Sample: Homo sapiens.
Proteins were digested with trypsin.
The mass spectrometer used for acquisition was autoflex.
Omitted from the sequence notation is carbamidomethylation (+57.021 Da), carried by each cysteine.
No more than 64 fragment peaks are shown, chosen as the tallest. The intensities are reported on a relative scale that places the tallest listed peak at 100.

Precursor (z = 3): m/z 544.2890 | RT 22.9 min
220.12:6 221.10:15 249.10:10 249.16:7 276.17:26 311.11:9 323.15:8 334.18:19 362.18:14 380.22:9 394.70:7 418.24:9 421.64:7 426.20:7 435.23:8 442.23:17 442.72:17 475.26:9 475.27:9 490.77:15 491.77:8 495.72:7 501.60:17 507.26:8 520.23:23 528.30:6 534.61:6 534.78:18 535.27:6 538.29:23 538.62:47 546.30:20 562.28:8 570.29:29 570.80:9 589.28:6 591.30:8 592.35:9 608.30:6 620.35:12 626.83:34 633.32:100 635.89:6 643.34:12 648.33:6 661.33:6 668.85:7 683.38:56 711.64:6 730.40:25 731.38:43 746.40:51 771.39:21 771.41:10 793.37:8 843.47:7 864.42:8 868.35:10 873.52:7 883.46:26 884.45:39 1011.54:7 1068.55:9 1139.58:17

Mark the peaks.
276.17 y2, 520.23 y4, 633.32 y5, 746.40 y6, 883.46 y7, 442.23 y7^2+, 1011.54 y8, 1068.55 y9, 534.78 y9^2+, 1139.58 y10, 570.29 y10^2+, 626.83 y11^2+, 683.38 y12^2+, 501.60 y13^3+, 620.35 b6, 249.10 b2-NH3, 362.18 b3-NH3, 475.26 b4-NH3, 546.30 b5-NH3, 730.40 b7-H2O, 731.38 b7-NH3, 490.77 b9-H2O^2+, 592.35 a6, 538.29 parent-H2O^3+, 538.62 parent-NH3^3+, 323.15 internal GQH

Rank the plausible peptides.
QHIIAGQHILEDTR (near certain)